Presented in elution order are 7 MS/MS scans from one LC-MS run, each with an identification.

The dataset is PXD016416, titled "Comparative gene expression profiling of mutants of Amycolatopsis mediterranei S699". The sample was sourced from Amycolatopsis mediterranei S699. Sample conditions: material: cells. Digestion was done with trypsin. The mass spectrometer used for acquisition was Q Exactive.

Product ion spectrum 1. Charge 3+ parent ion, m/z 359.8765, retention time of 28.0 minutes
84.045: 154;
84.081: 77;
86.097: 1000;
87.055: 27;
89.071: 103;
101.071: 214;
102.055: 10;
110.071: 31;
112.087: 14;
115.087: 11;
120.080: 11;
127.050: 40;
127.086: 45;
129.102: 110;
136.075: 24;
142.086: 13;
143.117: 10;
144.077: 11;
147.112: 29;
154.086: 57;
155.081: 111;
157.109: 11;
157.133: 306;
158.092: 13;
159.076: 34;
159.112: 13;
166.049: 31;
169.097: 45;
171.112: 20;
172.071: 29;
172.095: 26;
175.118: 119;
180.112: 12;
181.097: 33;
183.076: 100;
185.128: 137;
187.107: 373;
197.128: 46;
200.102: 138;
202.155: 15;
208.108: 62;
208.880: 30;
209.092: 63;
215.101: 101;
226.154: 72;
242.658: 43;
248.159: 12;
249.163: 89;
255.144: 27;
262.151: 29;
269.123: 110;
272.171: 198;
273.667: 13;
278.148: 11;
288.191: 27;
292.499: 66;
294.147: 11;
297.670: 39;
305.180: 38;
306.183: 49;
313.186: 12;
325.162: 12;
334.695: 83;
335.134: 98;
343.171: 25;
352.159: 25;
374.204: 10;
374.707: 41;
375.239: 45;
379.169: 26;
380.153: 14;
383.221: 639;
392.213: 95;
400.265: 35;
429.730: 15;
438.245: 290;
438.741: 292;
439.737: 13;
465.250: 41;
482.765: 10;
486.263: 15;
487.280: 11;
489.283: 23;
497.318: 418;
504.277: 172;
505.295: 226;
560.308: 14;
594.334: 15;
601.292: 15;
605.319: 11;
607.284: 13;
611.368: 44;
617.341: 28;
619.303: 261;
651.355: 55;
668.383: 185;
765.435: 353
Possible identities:
  LAQPGNPKPR: 0.99
Precursor error: -1.3 ppm
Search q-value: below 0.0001
Assignments:
86.097 imm L/I
383.221 y7++
497.318 y4
765.435 y7
157.133 a2
438.741 y8-NH3++
101.071 imm Q
272.171 y2
668.383 y6
84.045 imm Q-NH3
200.102 int(AQ)
185.128 b2
175.118 y1
155.081 int(PG)
269.123 int(PGN)
249.163 y4++
334.695 y6++
84.081 imm K-NH3
226.154 int(PK)
651.355 y6-NH3
306.183 y5++
127.086 int(PG-CO)
374.707 y7-NH3++
297.670 y5-NH3++
400.265 y3
172.071 int(GN)
87.055 imm N
255.144 y2-NH3
594.334 y5-NH3
112.087 imm R-NH3
158.092 y1-NH3
313.186 b3
144.077 int(GN-CO)
157.109 y1-H2O
482.765 y9++

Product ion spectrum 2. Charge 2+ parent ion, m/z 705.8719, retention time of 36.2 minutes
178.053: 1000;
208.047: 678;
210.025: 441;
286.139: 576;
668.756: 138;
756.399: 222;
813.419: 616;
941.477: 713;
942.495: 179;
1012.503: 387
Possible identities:
  LGDLAGAGPAAAEAAR: 0.90
Precursor error: +2.1 ppm
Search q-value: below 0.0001
Assignments:
941.477 y11
813.419 y9
286.139 b3
756.399 y8

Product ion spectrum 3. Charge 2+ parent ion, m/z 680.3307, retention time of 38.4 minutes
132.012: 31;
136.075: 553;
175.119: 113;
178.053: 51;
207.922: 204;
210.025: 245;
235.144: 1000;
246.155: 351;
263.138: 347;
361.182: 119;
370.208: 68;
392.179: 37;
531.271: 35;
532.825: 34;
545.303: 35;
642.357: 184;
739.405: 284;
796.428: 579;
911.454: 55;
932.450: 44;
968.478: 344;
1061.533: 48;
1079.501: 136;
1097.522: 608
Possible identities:
  YVEGDGPPAIDAR: 0.99
Precursor error: +0.1 ppm
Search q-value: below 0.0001
Assignments:
235.144 a2
1097.522 y11
796.428 y8
136.075 imm Y
246.155 y2
263.138 b2
968.478 y10
739.405 y7
642.357 y6
1079.501 y11-H2O
361.182 y3
175.119 y1
370.208 y7++
911.454 y9
392.179 b3
545.303 y5

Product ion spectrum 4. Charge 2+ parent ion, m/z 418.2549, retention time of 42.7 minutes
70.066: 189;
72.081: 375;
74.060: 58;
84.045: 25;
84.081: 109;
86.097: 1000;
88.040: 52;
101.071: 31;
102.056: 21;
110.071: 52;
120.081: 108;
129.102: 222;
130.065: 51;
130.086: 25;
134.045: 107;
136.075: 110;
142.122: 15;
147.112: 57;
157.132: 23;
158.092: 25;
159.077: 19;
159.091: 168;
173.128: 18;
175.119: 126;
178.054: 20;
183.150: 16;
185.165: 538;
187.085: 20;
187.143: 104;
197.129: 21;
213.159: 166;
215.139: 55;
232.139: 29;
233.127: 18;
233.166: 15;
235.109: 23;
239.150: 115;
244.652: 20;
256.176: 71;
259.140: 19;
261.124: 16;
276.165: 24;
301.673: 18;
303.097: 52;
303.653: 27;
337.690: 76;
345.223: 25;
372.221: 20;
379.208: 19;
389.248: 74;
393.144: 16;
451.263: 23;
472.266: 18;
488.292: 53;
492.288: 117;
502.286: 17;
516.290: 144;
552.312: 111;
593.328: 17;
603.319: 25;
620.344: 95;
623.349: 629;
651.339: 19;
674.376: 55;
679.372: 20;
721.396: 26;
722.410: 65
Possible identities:
  LVAYLTR: 0.99
Precursor error: -1.3 ppm
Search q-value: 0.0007
Assignments:
86.097 imm L/I
623.349 y5
185.165 a2
72.081 imm V
213.159 b2
175.119 y1
552.312 y4
136.075 imm Y
187.143 int(LT-CO)
389.248 y3
722.410 y6
74.060 imm T
215.139 int(LT)
158.092 y1-NH3
276.165 y2
197.129 int(LT-H2O)
372.221 y3-NH3
259.140 y2-NH3

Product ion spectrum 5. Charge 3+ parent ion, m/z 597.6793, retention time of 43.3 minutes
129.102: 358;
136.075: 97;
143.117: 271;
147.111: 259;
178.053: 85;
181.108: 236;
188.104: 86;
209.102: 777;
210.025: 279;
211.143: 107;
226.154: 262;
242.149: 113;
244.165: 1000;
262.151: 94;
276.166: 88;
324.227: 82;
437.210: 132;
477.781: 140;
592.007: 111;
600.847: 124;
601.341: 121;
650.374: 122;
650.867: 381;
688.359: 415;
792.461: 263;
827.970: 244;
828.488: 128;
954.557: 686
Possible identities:
  HALDGIQRPLVVFTPK: 0.90
Precursor error: -2.4 ppm
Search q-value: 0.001
Assignments:
244.165 y2
209.102 b2
129.102 y1-H2O
226.154 y2-H2O
147.111 y1
181.108 a2
437.210 b4
600.847 b11++
650.374 b12++
592.007 p-NH3+++

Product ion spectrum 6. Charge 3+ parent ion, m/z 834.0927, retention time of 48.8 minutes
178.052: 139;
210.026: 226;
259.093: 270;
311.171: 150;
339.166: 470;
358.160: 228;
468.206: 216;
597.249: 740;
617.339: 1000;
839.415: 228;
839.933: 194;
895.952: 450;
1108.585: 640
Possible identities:
  (pyro)-QQVEEIIGQGQQAPSGHIPFTPR: 0.90
Precursor error: +2.3 ppm
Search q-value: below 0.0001
Assignments:
617.339 y5
597.249 b5
1108.585 y10
339.166 b3
259.093 int(EE)
839.415 y16++
358.160 int(VEE)
468.206 b4
311.171 a3

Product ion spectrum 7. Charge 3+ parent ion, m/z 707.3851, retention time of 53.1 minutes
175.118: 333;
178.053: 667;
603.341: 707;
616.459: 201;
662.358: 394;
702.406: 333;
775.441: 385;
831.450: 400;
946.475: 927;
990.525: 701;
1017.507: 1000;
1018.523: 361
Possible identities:
  APHVSAVITNLADEVTLVDR: 0.90
Precursor error: +2.9 ppm
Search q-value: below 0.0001
Assignments:
1017.507 y9
946.475 y8
603.341 y5
990.525 b10
831.450 y7
662.358 b7
775.441 b8
175.118 y1
702.406 y6